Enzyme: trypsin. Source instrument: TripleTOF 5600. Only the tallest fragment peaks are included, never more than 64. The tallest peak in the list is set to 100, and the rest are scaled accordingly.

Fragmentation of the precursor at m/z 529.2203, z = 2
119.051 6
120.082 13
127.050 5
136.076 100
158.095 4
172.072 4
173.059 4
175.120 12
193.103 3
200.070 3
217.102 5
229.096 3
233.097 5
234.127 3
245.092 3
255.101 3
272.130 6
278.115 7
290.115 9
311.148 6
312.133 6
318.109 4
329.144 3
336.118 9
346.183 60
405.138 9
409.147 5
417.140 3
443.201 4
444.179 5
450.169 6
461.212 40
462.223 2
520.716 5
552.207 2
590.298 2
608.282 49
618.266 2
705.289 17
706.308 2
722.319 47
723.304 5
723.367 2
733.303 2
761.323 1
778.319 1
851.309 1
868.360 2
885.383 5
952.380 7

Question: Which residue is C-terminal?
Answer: R, that is, arginine.

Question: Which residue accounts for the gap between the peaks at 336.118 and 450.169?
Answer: Gap 114.051: asparagine (N), residue mass 114.043.

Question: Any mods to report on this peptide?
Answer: No modifications to list.

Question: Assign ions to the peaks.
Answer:
m/z 120.08: imm. F
m/z 136.08: imm. Y
m/z 158.10: y1-NH3
m/z 172.07: GN internal
m/z 175.12: y1
m/z 272.13: y2-NH3
m/z 278.12: YN internal
m/z 318.11: b3-H2O
m/z 336.12: b3
m/z 346.18: y3
m/z 443.20: y7 2+
m/z 444.18: y4-NH3
m/z 450.17: b4
m/z 461.21: y4
m/z 520.72: p-NH3 2+
m/z 608.28: y5
m/z 705.29: y6-NH3
m/z 722.32: y6
m/z 868.36: y7-NH3
m/z 885.38: y7

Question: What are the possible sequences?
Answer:
#1 DGYNFDGNR - 0.99

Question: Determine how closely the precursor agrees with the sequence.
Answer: The calculated m/z is 529.2203, so the error is 0.0 ppm.

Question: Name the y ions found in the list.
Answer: y1, y3, y4, y5, y6 and y7.